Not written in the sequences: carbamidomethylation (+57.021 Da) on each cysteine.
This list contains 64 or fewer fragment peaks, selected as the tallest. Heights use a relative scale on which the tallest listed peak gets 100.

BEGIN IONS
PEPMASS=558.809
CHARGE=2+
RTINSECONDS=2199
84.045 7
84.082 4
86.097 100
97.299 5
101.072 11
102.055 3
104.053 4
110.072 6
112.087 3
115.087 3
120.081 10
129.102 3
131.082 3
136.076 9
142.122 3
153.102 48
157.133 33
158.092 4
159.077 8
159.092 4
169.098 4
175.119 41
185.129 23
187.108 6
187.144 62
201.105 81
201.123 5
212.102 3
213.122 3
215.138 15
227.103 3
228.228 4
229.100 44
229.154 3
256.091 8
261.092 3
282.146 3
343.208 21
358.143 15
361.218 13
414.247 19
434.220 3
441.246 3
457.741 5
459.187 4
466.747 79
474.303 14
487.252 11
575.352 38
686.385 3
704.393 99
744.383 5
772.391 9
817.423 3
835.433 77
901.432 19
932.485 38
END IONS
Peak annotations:
ion	m/z
immonium L/I	86.097
y6	704.393
int PM-CO	201.105
y8²⁺	466.747
y7	835.433
int TL-CO	187.144
int PM	229.100
y1	175.119
y5	575.352
y8	932.485
a2	157.133
b2	185.129
y3-H2O	343.208
int TL	215.138
int PME	358.143
y4	474.303
y3	361.218
immonium E-H2O	84.045
int SV	187.108
y8-H2O²⁺	457.741
int LS	201.123
int PMET	459.187
int AP	169.098
immonium M	104.053
y1-NH3	158.092
y6-H2O	686.385
y7-H2O	817.423
int ME	261.092
immonium E	102.055
immonium R-NH3	112.087
Possible sequences: {"LAPMETLSVR": "secure"}
Mods: none
Elemental formula: C48H85N13O15S
Calculated mass: 1115.6009 Da
Share of listed intensity explained: 80%
Bond coverage: 7 of 9
Protein match: Acylamino-acid-releasing enzyme (CCNA_03839, A0A0H3CEH6)
Protein positions: 407-416
Organism: Caulobacter vibrioides
Observed mass: 1115.603 Da

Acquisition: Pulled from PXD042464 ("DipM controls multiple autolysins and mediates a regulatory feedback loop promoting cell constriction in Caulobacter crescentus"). The sample was prepared from Caulobacter vibrioides. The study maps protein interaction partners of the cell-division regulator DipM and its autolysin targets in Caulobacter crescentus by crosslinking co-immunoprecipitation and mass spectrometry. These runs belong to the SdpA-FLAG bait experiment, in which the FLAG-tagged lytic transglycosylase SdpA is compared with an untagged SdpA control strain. Conditions of this sample: strain: NA1000 derivative; material: cells; extract: anti-FLAG co-immunoprecipitation after formaldehyde crosslinking. The digestion used trypsin. Data were collected with HCD fragmentation on Q Exactive Plus.